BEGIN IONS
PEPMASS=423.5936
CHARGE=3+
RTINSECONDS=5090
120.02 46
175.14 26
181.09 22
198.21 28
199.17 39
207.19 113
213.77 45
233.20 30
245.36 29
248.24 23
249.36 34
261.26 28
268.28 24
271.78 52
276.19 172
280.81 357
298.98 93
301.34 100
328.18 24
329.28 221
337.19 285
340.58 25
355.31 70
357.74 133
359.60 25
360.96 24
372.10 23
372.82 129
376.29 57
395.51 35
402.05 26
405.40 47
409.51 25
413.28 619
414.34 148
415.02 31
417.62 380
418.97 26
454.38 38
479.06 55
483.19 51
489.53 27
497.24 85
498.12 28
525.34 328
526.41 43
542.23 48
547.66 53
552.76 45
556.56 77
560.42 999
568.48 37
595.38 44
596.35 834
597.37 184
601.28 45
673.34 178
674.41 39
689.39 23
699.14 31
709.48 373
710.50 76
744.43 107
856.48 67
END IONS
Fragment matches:
m/z 175.14: y1
m/z 276.19: y2
m/z 413.28: y3
m/z 207.19: y3++
m/z 560.42: y4
m/z 280.81: y4++
m/z 673.34: y5
m/z 337.19: y5++
m/z 744.43: y6
m/z 372.82: y6++
m/z 329.28: b1
m/z 525.34: b3
m/z 596.35: b4
m/z 298.98: b4++
m/z 709.48: b5
m/z 355.31: b5++
m/z 856.48: b6
m/z 497.24: b7++
m/z 301.34: a1
m/z 417.62: p-H2O+++
m/z 120.02: immonium F
m/z 414.34: y3 isotope
m/z 526.41: b3 isotope
m/z 597.37: b4 isotope
m/z 674.41: y5 isotope
m/z 710.50: b5 isotope
Putative peptide: (+229.16)-VPVAIFHTR
Probability: 99%
PTMs: a TMT 6/10/11-plex tag on the N-terminus; Molecular formula: C57[13C]4H98N15[15N]O13; Calculated monoisotopic mass: 1267.7604 Da; Error: -1.1 ppm; Matched intensity: 81%; Backbone bonds with an ion: 7 of 8; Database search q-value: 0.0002; Precursor neutral mass: 1267.759 Da

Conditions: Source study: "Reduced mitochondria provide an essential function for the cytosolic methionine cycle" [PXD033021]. The sample derives from Paratrimastix pyriformis. Experimental condition: material: cells; tmt channels: differential centrifugation subcellular fractions (LOPIT). Cleavage enzyme: trypsin. MS instrument: Orbitrap Fusion | fragmentation: CID. Low-resolution MS/MS; allow 0.5 m/z on fragment masses.